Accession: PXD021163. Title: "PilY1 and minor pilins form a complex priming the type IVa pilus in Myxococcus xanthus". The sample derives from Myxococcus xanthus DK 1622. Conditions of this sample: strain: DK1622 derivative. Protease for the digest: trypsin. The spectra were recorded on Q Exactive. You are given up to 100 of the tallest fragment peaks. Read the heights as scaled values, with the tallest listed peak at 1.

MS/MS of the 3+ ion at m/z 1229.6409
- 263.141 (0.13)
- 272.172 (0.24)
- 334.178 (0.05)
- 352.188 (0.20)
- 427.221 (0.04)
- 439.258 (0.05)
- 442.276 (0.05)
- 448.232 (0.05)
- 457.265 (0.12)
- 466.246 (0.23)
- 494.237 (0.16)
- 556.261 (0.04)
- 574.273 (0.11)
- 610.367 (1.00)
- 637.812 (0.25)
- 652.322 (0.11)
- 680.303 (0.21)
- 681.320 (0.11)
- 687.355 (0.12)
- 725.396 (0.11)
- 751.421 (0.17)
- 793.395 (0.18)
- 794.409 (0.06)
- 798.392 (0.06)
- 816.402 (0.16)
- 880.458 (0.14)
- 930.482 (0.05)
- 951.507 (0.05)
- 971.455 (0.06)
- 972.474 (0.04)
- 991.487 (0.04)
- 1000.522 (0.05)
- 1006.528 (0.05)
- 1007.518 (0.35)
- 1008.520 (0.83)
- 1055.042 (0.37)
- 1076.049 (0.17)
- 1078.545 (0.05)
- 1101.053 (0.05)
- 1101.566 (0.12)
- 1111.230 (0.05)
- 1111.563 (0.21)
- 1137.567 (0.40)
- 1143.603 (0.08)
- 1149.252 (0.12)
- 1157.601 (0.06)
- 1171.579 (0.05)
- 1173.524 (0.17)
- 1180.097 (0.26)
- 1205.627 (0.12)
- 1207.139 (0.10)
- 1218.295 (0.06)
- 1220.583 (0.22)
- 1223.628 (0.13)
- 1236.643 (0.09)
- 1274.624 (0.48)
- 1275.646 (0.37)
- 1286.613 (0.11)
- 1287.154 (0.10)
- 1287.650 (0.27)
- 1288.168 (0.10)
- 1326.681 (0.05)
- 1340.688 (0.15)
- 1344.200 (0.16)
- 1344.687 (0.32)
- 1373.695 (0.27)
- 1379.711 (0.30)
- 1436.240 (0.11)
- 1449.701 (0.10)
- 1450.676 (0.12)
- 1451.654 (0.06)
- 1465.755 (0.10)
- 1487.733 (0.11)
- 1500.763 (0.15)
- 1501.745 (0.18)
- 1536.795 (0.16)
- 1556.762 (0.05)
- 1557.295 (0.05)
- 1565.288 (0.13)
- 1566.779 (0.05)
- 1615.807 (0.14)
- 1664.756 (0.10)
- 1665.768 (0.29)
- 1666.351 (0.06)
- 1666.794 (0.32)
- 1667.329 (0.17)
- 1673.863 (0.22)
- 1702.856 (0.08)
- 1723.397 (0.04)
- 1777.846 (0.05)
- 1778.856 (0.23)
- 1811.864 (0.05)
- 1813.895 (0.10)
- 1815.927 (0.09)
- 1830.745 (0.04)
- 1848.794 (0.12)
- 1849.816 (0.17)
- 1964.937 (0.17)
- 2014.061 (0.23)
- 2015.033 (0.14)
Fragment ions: y2 = 272.172, y4 = 466.246, y7 = 751.421, y8 = 880.458, y9 = 951.507, y10 = 1008.520, y11 = 1137.567, y12 = 1274.624, y12++ = 637.812, y13 = 1373.695, y15 = 1615.807, y16 = 1702.856, y17 = 1815.927, y19 = 2014.061, y19++ = 1007.518, y20++ = 1076.049, y21++ = 1111.563, y22++ = 1180.097, y23++ = 1236.643, y24++ = 1287.154, y25++ = 1344.200, y26++ = 1379.711, y27++ = 1436.240, y28++ = 1500.763, y29++ = 1565.288, y31++ = 1666.351, y31+++ = 1111.230, b4 = 457.265, b6 = 687.355, b7 = 816.402, b9 = 1000.522, b13 = 1465.755, b14 = 1536.795, b15 = 1673.863, b20++ = 1101.053, b21++ = 1157.601, b22++ = 1207.139, b23++ = 1275.646, y10-NH3 = 991.487, y22-NH3++ = 1171.579, y29-NH3++ = 1556.762, y33-NH3++ = 1778.856, b4-H2O = 439.258, b7-H2O = 798.392, precursor-H2O+++ = 1223.628, y24++ iso1 = 1287.650
Peptide matches: {"LEITTEELANTIHAHPTLSEIVHEGAEATLGHPR": 0.90}
PTMs: none
Elemental formula: C160H256N46O54
Calculated mass: 3685.8700 Da
Precursor mass error: +8.4 ppm
Protein match: Dihydrolipoyl dehydrogenase (lpdA, Q1D4M9)
Residues: 430-463
Organism: Myxococcus xanthus
Measured neutral mass: 3685.901 Da